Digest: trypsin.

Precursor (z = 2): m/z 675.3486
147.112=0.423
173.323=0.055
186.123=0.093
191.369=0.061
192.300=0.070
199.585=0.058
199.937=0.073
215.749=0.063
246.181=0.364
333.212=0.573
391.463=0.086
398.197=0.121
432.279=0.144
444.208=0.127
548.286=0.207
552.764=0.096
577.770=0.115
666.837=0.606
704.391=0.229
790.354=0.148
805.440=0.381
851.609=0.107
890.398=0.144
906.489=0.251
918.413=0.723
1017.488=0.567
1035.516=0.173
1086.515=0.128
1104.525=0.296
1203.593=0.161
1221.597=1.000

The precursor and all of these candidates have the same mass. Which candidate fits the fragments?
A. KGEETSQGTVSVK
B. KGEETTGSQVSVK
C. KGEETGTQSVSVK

KGEETTGSQVSVK, choice B. How many b and y ions match? 15 for A, 17 for B and 15 for C.

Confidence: high
Peaks accounted for: y1 at 147.112, b2 at 186.123, y2 at 246.181, y3 at 333.212, y4 at 432.279, b4 at 444.208, b11^2+ at 552.764, precursor-17^2+ at 666.837, y7 at 704.391, b8 at 790.354, y8 at 805.440, y9 at 906.489, b9 at 918.413, b10 at 1017.488, y10 at 1035.516, b11-18 at 1086.515, b11 at 1104.525, b12 at 1203.593, y12 at 1221.597